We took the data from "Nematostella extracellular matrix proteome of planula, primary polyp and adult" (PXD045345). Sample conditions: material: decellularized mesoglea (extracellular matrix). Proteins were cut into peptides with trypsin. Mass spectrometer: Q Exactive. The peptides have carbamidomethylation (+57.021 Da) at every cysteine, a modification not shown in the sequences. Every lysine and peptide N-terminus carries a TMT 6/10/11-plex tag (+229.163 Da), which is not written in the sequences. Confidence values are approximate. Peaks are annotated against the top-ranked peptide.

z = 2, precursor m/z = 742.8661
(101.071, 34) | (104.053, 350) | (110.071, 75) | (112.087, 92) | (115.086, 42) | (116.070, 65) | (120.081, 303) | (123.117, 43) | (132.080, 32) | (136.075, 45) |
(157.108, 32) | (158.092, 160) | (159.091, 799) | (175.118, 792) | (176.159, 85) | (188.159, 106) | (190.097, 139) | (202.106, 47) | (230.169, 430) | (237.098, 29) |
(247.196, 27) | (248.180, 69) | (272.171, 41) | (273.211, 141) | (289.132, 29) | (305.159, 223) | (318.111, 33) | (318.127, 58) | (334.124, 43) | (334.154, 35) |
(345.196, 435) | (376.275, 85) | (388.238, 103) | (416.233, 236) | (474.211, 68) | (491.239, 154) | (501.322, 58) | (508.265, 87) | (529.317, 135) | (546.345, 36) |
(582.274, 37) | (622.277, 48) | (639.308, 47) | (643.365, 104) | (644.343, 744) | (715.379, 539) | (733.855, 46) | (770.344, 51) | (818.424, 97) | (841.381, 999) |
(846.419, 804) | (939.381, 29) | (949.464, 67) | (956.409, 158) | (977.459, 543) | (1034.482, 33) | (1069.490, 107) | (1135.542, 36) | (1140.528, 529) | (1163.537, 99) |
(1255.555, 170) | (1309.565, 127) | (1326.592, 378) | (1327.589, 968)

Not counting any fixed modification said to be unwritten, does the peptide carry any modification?
The answer is no.

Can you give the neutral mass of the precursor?
It comes to 1483.718 Da, via (m/z − 1.00728) × 2.

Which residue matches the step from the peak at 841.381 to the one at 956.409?
Between the peaks lies a gap of 115.028, matching aspartate (D), for which the residue mass is 115.027.

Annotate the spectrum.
{"175.118": "y1", "508.265": "y3", "639.308": "y4", "770.344": "y5", "841.381": "y6", "956.409": "y7", "1069.490": "y8", "1140.528": "y9", "345.196": "b1", "416.233": "b2", "529.317": "b3", "644.343": "b4", "715.379": "b5", "846.419": "b6", "977.459": "b7", "1163.537": "b8", "157.108": "y1-H2O", "158.092": "y1-NH3", "305.159": "y2-NH3", "491.239": "y3-NH3", "622.277": "y4-NH3", "939.381": "y7-NH3", "388.238": "a2", "501.322": "a3", "818.424": "a6", "949.464": "a7", "1135.542": "a8", "733.855": "precursor-H2O++", "318.111": "internal DAM", "318.127": "internal MW", "334.124": "internal AMM", "334.154": "internal WF", "104.053": "Imm-M", "112.087": "Imm-R-NH3", "120.081": "Imm-F", "159.091": "Imm-W", "230.169": "whole tag"}

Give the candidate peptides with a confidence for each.
DALDAMMWFR
Chance of being right: 99%

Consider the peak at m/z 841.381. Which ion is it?
The ion observed at m/z 841.381 is y6. It represents the last 6 residues (AMMWFR), charge 1+.

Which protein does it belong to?
Major facilitator superfamily (MFS) profile domain-containing protein (NEMVEDRAFT_v1g204860, A7S0E6), residues 192 to 201.